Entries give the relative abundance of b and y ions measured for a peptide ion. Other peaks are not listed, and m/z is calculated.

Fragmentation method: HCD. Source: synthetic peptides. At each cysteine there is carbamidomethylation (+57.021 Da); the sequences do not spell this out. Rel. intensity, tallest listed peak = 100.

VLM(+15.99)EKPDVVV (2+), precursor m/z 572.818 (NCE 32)
118.086	33	y1
213.160	35	b2
217.155	38	y2
360.195	16	b3
415.210	20	b7²⁺
464.744	15	b8²⁺
489.238	15	b4
514.278	2	b9²⁺
523.284	3	y9²⁺
528.303	11	y5
656.398	8	y6
785.440	7	y7
829.412	39	b7
928.481	100	b8
932.476	26	y8
1027.549	12	b9
1045.560	3	y9

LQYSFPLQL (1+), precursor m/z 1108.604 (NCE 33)
132.102	1	y1
242.150	100	b2
260.160	38	y2
373.245	9	y3
405.213	10	b3
470.297	60	y4
492.245	4	b4
617.366	12	y5
639.314	2	b5
736.366	1	b6
849.451	1	b7
977.509	1	b8

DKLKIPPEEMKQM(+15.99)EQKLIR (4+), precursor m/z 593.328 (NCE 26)
175.119	11	y1
244.129	17	b2
329.224	15	y5²⁺
348.226	6	b6²⁺
357.213	8	b3
401.287	8	y3
440.909	9	y10³⁺
461.274	8	b8²⁺
485.308	6	b4
525.795	3	b9²⁺
531.292	5	y8²⁺
559.288	6	y13³⁺
591.639	100	y14³⁺
598.392	18	b5
629.334	15	y15³⁺
660.860	10	y10²⁺
672.032	24	y16³⁺
709.727	28	y17³⁺
719.392	7	b12²⁺
725.381	16	y11²⁺
789.903	7	y12²⁺
838.429	23	y13²⁺
886.955	33	y14²⁺
921.460	5	b15²⁺

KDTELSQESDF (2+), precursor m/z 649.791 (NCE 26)
166.086	100	y1
244.129	8	b2
281.113	65	y2
345.177	5	b3
368.145	19	y3
401.701	3	b7²⁺
466.222	14	b8²⁺
474.219	23	b4
497.188	17	y4
509.738	6	b9²⁺
567.251	17	b10²⁺
587.304	83	b5
625.246	11	y5
674.336	26	b6
712.278	28	y6
802.394	42	b7
825.362	9	y7
931.437	45	b8
954.405	1	y8
1018.469	34	b9
1133.496	59	b10

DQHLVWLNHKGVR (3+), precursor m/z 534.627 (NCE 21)
175.119	4	y1
244.093	35	b2
298.685	4	y5²⁺
331.209	5	y3
355.706	16	y6²⁺
381.152	32	b3
459.304	7	y4
494.236	21	b4
505.288	28	y8²⁺
554.822	51	y9²⁺
593.304	17	b5
611.364	77	y10²⁺
636.336	19	b10²⁺
679.894	100	y11²⁺
710.406	6	y6
779.383	4	b6

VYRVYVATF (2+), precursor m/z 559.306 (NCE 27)
166.086	58	y1
263.139	6	b2
267.134	62	y2
338.171	4	y3
341.190	2	b5²⁺
390.724	3	b6²⁺
419.240	9	b3
426.242	3	b7²⁺
437.239	1	y4
476.766	10	b8²⁺
518.309	4	b4
681.372	20	b5
699.371	1	y6
780.440	55	b6
851.477	100	b7
855.472	4	y7
952.525	56	b8
1018.536	2	y8

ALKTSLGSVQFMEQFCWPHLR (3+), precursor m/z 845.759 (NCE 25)
175.119	31	y1
288.203	35	y2
414.271	33	b4
522.315	100	y4
708.394	43	y5
834.427	36	b15²⁺
868.425	36	y6
961.445	50	y15²⁺
1015.493	42	y7
1017.987	29	y16²⁺
1061.504	60	y17²⁺
1112.027	97	y18²⁺
1143.552	30	y8
1181.080	23	b20²⁺
1272.594	39	y9
1403.635	22	y10
1678.762	21	y12

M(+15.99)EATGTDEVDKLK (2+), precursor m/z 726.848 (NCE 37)
147.113	22	y1
260.197	27	y2
277.085	100	b2
348.122	71	b3
388.292	39	y3
449.170	5	b4
502.767	3	y9²⁺
503.319	32	y4
553.290	3	y10²⁺
588.809	2	y11²⁺
602.387	17	y5
653.330	2	y12²⁺
722.266	2	b7
731.430	19	y6
846.457	18	y7
947.504	14	y8
1004.526	44	y9
1105.573	44	y10
1176.611	31	y11
1305.653	5	y12